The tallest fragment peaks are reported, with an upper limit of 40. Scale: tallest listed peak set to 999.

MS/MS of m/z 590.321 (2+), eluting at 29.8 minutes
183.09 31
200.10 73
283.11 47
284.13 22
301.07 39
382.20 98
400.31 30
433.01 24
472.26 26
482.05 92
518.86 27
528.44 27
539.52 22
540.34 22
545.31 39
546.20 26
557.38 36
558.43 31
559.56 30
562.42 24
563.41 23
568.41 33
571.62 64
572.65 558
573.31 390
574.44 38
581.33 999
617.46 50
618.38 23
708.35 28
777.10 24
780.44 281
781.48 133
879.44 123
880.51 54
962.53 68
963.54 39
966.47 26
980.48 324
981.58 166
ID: AQTVYNTLAAK, probability 99%
PTMs: none | Elemental formula: C52H86N14O17 | Explained intensity: 60% | Bond coverage: 4 of 10 | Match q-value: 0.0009 | Observed mass: 1178.627 Da | Residues the ladder does not order: A1-Q2, N6-K11
Peaks accounted for:
183.09 31 b2-NH3
200.10 73 ?
283.11 47 b3-H2O
284.13 22 ?
301.07 39 b3
382.20 98 b4-H2O
400.31 30 b4
433.01 24 ?
472.26 26 ?
482.05 92 y9-H2O²⁺
518.86 27 ?
528.44 27 ?
539.52 22 ?
540.34 22 ?
545.31 39 b5-H2O
546.20 26 ?
557.38 36 ?
558.43 31 ?
559.56 30 ?
562.42 24 ?
563.41 23 ?
568.41 33 ?
571.62 64 ?
572.65 558 ?
573.31 390 ?
574.44 38 ?
581.33 999 parent-H2O²⁺
617.46 50 y6
618.38 23 y6 isotope
708.35 28 ?
777.10 24 ?
780.44 281 y7
781.48 133 y7 isotope
879.44 123 y8
880.51 54 y8 isotope
962.53 68 ?
963.54 39 ?
966.47 26 ?
980.48 324 y9
981.58 166 y9 isotope

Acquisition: Peptides were produced with trypsin as the protease. Setup: LTQ Orbitrap Velos, CID. MS2 resolution: low (0.5 m/z tolerance).